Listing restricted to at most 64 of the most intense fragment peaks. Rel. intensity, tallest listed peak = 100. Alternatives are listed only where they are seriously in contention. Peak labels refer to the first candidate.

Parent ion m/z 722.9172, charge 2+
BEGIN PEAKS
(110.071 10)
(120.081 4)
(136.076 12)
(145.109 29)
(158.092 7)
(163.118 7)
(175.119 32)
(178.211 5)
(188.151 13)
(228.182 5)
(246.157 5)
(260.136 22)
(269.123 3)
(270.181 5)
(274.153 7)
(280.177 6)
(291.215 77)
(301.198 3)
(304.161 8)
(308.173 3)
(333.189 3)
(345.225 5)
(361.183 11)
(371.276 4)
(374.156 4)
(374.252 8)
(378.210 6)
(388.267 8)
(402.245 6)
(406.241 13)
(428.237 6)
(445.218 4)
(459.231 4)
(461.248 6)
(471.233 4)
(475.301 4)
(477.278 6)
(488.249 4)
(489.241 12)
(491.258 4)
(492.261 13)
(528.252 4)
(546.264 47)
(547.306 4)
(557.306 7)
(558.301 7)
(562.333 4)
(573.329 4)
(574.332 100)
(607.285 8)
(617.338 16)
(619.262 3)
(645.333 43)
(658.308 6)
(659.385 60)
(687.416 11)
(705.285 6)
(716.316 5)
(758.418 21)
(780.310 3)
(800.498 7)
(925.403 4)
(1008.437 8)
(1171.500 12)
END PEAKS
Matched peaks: 291.215: y1, 406.241: y2, 477.278: y3, 574.332: y4, 687.416: y5, 800.498: y6, 260.136: b1, 361.183: b2, 489.241: b3, 546.264: b4, 645.333: b5, 758.418: b6, 557.306: y4-NH3, 471.233: b3-H2O, 528.252: b4-H2O, 333.189: a2, 461.248: a3, 617.338: a5, 270.181: GVL internal, 145.109: intact tag
Candidates, best first: {"(+144.10)-DTQGVLIPADK(+144.10)": 0.99}
Molecular formula: C58[13C]6H109N15[15N]2O20; Monoisotopic mass: 1443.8177 Da; Error: +1.5 ppm; Cleavages seen: 10 of 10; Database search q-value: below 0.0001

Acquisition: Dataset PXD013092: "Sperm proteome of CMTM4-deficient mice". Sample source (organism): Mus musculus. Conditions of this sample: material: sperm; itraq mix: Cmtm4 knockout and wild type. Digestion of the proteins employed trypsin. Analysis was carried out on Q Exactive.